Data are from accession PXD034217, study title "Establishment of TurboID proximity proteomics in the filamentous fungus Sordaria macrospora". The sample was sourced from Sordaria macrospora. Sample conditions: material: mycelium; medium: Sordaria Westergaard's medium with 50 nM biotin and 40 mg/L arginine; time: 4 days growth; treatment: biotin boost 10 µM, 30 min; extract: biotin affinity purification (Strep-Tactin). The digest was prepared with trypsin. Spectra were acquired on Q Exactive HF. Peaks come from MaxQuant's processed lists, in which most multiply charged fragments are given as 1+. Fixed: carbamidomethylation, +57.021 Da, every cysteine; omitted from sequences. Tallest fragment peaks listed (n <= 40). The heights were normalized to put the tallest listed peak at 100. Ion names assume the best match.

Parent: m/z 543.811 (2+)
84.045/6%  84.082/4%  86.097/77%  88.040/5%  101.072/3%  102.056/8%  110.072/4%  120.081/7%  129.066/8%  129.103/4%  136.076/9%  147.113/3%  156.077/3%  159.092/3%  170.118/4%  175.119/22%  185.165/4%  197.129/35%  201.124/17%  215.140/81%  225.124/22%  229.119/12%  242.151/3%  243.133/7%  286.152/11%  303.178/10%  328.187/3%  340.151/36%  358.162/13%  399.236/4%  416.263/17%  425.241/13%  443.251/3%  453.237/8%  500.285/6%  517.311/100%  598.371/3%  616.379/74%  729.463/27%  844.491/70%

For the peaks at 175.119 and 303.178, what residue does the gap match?
Difference 128.059, in line with glutamine (Q) (residue mass 128.059).

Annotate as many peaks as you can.
175.119 y1
303.178 y2
416.263 y3
517.311 y4
616.379 y5
729.463 y6
844.491 y7
243.133 b2
358.162 b3
286.152 y2-NH3
399.236 y3-NH3
500.285 y4-NH3
598.371 y5-H2O
225.124 b2-H2O
340.151 b3-H2O
453.237 b4-H2O
102.056 a1
215.140 a2
201.124 int VT
229.119 int ID
242.151 int LQ
328.187 int DLV
84.045 immonium E-H2O
86.097 immonium L/I
88.040 immonium D
101.072 immonium Q

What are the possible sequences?
EIDLVTLQR [99%]

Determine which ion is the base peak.
m/z 517.311 is identified as y4, representing the last 4 residues (TLQR), charge 1+.

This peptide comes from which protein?
BCAS2 protein (SMACR_03234, A0A8S8ZWN6), residues 170 to 178.